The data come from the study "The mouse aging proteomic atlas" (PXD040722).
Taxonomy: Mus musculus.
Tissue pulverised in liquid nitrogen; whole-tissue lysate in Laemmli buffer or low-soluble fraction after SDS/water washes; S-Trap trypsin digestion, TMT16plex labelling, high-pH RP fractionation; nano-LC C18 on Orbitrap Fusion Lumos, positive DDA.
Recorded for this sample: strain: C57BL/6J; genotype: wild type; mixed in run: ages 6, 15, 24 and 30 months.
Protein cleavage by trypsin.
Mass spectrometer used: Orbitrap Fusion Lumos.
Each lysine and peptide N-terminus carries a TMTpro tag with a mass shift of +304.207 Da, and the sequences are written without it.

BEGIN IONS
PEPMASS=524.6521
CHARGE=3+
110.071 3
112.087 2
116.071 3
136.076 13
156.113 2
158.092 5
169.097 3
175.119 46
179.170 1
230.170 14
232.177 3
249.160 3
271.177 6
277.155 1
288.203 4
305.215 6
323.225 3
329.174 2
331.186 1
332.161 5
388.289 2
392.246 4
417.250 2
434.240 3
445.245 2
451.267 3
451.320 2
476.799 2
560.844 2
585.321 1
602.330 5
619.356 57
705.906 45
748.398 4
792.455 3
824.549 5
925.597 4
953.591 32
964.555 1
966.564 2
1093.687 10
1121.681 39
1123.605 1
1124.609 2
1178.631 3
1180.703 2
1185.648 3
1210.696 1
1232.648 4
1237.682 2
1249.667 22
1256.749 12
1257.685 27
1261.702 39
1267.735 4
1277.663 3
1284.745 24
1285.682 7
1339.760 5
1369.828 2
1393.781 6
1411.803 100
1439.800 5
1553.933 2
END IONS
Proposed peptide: SKEPAYIR
Certainty: 99%
Error: +1.0 ppm; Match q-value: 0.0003; Protein match: Unconventional myosin-Ic (Myo1c, Q9WTI7); Measured neutral mass: 1570.934 Da; Residues the ladder does not order: P4-A5
Peak annotations: {"175.119": "y1 +R", "288.203": "y2 +I", "451.267": "y3 +Y", "619.356": "y5 +PA", "748.398": "y6 +E", "1180.703": "y7 +K", "392.246": "b1 +S", "824.549": "b2 +K", "953.591": "b3 +E", "1121.681": "b5 +PA", "1284.745": "b6 +Y", "158.092": "y1-NH3", "271.177": "y2-NH3", "434.240": "y3-NH3", "602.330": "y5-NH3", "925.597": "a3", "1093.687": "a5", "1256.749": "a6", "169.097": "int(PA)", "249.160": "int(YI-CO)", "277.155": "int(YI)", "332.161": "int(PAY)", "445.245": "int(PAYI)", "112.087": "R-NH3 immonium", "136.076": "Y immonium", "305.215": "tag ion"}